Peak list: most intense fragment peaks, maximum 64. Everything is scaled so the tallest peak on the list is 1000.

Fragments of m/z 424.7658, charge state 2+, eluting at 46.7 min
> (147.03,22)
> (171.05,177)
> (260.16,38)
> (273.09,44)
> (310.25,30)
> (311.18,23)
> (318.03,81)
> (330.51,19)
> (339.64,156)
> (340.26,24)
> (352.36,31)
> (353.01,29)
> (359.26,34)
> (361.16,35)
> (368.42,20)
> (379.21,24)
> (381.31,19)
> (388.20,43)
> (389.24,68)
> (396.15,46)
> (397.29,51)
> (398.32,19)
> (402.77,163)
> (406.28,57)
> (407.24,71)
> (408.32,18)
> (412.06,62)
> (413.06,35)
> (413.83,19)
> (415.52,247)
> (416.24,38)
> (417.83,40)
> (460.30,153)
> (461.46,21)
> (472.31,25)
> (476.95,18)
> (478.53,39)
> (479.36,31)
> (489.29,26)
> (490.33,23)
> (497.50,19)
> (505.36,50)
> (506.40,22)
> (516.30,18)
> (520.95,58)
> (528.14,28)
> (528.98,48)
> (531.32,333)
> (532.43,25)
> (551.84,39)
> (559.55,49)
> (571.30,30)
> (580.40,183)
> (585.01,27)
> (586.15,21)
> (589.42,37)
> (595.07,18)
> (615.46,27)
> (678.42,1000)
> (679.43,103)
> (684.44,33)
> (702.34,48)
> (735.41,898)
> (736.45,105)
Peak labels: [(147.03, "y1"), (260.16, "y2"), (359.26, "y3"), (460.30, "y4"), (531.32, "y5"), (678.42, "y6"), (339.64, "y6++"), (735.41, "y7"), (171.05, "b2"), (318.03, "b3"), (389.24, "b4"), (589.42, "b6"), (702.34, "b7"), (472.31, "b5-H2O"), (571.30, "b6-H2O"), (684.44, "b7-H2O"), (361.16, "a4"), (415.52, "p-H2O++"), (461.46, "y4 M+1"), (532.43, "y5 M+1"), (679.43, "y6 M+1"), (736.45, "y7 M+1")]
Best hit: IGFATVLK
Estimated confidence: firm
Also possible: nothing close
Chemical formula: C41H69N9O10
Matched intensity: 69%
Bond coverage: 7 of 7
Source protein: Homoserine dehydrogenase (SAMN02745229_03844, A0A1M6F3M6)
Position in protein: 169-176
Species: Butyrivibrio fibrisolvens
Measured neutral mass: 847.517 Da
Order taken from the database: none

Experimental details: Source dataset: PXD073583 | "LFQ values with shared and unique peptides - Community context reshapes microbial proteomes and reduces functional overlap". Cell pellets sonicated, proteins separated by SDS-PAGE with in-gel digestion, or S-Trap plus basic pH reversed-phase fractionation for pairwise pellets; supernatants enriched with StrataClean beads then gel. C18 nanoLC, CID data-dependent MS/MS on LTQ Orbitrap, Velos Pro or Elite. Recorded for this sample: medium: YCFA medium. The proteins underwent trypsin digestion. Fragmentation | CID. Fragment masses are of low resolution, good to about 0.5 m/z.